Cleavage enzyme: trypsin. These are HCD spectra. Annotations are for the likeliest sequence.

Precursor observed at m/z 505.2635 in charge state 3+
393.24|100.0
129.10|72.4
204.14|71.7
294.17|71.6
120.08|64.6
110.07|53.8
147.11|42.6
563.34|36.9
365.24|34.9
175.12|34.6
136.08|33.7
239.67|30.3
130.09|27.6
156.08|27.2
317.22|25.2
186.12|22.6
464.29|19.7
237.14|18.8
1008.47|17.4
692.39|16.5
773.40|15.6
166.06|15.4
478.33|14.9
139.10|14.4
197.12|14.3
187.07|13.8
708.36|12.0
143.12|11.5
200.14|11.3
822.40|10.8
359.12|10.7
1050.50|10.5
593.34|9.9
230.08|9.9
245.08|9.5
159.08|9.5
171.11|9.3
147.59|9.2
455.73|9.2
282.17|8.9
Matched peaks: 147.11: y1 +K; 204.14: y2 +G; 317.22: y3 +I; 464.29: y4 +F; 593.34: y5 +E; 708.36: y6 +D; 822.40: y7 +N; 1008.47: y9 +GE; 294.17: b2 +RH; 147.59: b2++; 393.24: b3 +V; 197.12: b3++; 563.34: b5 +IG; 282.17: b5++; 692.39: b6 +E; 1050.50: b9 +NDE; 129.10: y1-H2O; 130.09: y1-NH3; 186.12: y2-H2O; 365.24: a3; 143.12: int(IG-CO); 159.08: int(GE-CO); 171.11: int(IG); 187.07: int(GE); 230.08: int(ND); 237.14: int(HV); 245.08: int(DE); 359.12: int(END); 110.07: Imm-H; 120.08: Imm-F
Ranked matches:
1) RHVIGENDEFIGK (0.99)
Modifications: none
Calculated monoisotopic mass: 1512.7685 Da
Precursor error: +0.1 ppm
Matched intensity: 80%
Bonds covered: 11 of 12
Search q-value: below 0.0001
Order taken from the database: R1-H2